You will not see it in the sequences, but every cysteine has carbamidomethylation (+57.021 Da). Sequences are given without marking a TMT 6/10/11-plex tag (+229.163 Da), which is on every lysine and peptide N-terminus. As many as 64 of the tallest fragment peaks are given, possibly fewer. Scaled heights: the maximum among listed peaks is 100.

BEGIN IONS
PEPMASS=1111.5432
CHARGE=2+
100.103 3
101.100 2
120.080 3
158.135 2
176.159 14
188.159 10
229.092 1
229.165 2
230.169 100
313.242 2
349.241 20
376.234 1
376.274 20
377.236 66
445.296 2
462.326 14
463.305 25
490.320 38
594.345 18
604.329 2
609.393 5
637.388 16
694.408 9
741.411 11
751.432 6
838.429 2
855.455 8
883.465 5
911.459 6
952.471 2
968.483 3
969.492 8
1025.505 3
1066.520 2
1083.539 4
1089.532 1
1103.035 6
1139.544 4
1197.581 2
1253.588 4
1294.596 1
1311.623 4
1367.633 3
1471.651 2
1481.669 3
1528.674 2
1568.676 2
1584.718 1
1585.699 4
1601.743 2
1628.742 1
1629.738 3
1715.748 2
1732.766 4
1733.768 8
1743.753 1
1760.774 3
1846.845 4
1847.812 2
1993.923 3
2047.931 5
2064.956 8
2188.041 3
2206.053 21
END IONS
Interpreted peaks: 376.274 is y1 +K | 463.305 is y2 +S | 594.345 is y3 +M | 741.411 is y4 +F | 855.455 is y5 +N | 969.492 is y6 +N | 1083.539 is y7 +N | 1197.581 is y8 +N | 1311.623 is y10 +GG | 1471.651 is y11 +C | 1528.674 is y12 +G | 1585.699 is y13 +G | 1732.766 is y14 +F | 377.236 is b1 +F | 490.320 is b2 +I | 637.388 is b3 +F | 694.408 is b4 +G | 751.432 is b5 +G | 911.459 is b6 +C | 968.483 is b7 +G | 1025.505 is b8 +G | 1139.544 is b9 +N | 1253.588 is b10 +N | 1367.633 is b11 +N | 1481.669 is b12 +N | 1628.742 is b13 +F | 445.296 is y2-H2O | 838.429 is y5-NH3 | 952.471 is y6-NH3 | 1066.520 is y7-NH3 | 1294.596 is y10-NH3 | 1568.676 is y13-NH3 | 1715.748 is y14-NH3 | 349.241 is a1 | 462.326 is a2 | 609.393 is a3 | 883.465 is a6 | 1103.035 is precursor-NH3 2+ | 229.092 is int NN | 120.080 is imm F | 230.169 is cleaved tag
Proposed peptide: FIFGGCGGNNNNFMSK
Estimated probability: 99%
Modified residues: only the fixed ones
Calculated monoisotopic mass: 2221.0814 Da
Precursor mass error: -4.3 ppm
Intensity explained: 81%
Bonds covered: 15 of 15
From protein: BPTI/Kunitz inhibitor domain-containing protein (NEMVEDRAFT_v1g8445, A7RTP4)
Protein positions: 29-44
Residues whose order the peaks leave open: none

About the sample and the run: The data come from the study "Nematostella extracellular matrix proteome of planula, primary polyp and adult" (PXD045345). Sampled organism(s): Nematostella vectensis. Digestion was done with trypsin. The mass spectrometer was Q Exactive.